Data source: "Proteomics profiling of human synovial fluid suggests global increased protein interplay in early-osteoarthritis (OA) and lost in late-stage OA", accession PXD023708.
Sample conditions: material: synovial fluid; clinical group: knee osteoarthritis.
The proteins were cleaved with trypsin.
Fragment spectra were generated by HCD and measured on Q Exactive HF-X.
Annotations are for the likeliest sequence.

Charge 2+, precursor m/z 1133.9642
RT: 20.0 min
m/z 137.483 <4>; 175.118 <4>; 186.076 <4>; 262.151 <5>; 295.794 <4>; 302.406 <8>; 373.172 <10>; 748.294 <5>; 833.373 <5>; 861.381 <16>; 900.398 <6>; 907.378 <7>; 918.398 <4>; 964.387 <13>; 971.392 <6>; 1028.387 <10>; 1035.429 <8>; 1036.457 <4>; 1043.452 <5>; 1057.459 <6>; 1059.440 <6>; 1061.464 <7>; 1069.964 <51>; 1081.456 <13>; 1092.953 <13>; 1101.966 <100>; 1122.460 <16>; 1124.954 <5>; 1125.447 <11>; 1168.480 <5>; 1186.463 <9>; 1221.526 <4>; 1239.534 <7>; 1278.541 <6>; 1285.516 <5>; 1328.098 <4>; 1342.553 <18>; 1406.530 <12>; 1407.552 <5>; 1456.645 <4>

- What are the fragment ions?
  175.118 [y1] | 262.151 [y2] | 971.392 [y8] | 1028.387 [y9] | 1186.463 [y11] | 1406.530 [y13] | 373.172 [b3] | 748.294 [b6] | 861.381 [b7] | 918.398 [b8] | 1081.456 [b9] | 1168.480 [b10] | 1239.534 [b11] | 907.378 [y8-CH4SO] | 1035.429 [y10-CH4SO] | 1122.460 [y11-CH4SO] | 1342.553 [y13-CH4SO] | 900.398 [b8-H2O] | 1221.526 [b11-H2O] | 1278.541 [b12-H2O] | 1101.966 [precursor-CH4SO(2+)] | 1124.954 [precursor-H2O(2+)] | 1125.447 [precursor-NH3(2+)]

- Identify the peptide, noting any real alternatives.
  KEDSC(+57.02)QLGYSAGPC(+57.02)M(+15.99)GM(+15.99)TSR
Probability: 99%

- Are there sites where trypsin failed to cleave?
  1, namely after K1.

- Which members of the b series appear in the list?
  b3, b6, b7, b8, b9, b10 and b11.

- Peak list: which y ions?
  y1, y2, y8, y9, y11 and y13.